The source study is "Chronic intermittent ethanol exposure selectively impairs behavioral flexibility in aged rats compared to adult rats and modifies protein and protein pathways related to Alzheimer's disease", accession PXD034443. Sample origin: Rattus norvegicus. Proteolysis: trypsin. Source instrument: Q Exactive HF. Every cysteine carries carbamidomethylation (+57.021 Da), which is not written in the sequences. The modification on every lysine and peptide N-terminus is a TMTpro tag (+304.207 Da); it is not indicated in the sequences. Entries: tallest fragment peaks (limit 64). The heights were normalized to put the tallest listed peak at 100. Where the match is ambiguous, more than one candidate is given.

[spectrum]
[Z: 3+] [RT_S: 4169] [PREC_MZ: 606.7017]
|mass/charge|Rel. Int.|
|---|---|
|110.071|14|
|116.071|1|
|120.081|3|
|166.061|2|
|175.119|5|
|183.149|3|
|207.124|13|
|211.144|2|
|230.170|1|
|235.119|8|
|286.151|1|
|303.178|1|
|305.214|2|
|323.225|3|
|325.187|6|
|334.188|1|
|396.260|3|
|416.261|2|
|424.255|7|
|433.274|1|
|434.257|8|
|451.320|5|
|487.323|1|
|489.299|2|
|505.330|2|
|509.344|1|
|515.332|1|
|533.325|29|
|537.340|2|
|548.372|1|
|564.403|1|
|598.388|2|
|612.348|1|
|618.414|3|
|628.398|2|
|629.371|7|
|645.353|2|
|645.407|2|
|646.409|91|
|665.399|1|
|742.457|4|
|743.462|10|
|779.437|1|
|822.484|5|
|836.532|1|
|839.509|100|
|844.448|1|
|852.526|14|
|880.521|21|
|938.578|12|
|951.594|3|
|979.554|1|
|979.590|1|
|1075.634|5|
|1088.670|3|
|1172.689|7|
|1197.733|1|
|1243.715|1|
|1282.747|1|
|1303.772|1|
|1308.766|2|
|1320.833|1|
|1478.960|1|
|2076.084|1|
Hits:
  EVLPHVPLNVIQR (very high)
Modifications: only the fixed ones | Molecular formula: C77[13C]7H141N21[15N]2O21 | Explained intensity: 88% | Bond coverage: 12 of 12 | Neutral mass: 1817.083 Da | Order not fixed by the main ion series: none
Fragment ions: 110.071 (imm. H); 175.119 (y1); 183.149 (int(LP-CO)); 207.124 (int(PH-CO)); 211.144 (int(LP)); 235.119 (int(PH)); 286.151 (y2-NH3); 303.178 (y2); 305.214 (intact tag); 325.187 (int(PLN)); 334.188 (int(PHV)); 416.261 (y3); 424.255 (int(VPLN)); 434.257 (b1); 505.330 (a2); 515.332 (y4); 533.325 (b2); 537.340 (int(PLNVI)); 612.348 (y5-NH3); 618.414 (a3); 628.398 (b3-H2O); 629.371 (y5); 646.409 (b3); 665.399 (int(PLNVIQ)); 742.457 (y6); 743.462 (b4); 839.509 (y7); 852.526 (a5); 880.521 (b5); 938.578 (y8); 951.594 (a6); 979.590 (b6); 1075.634 (y9); 1172.689 (y10); 1303.772 (b9)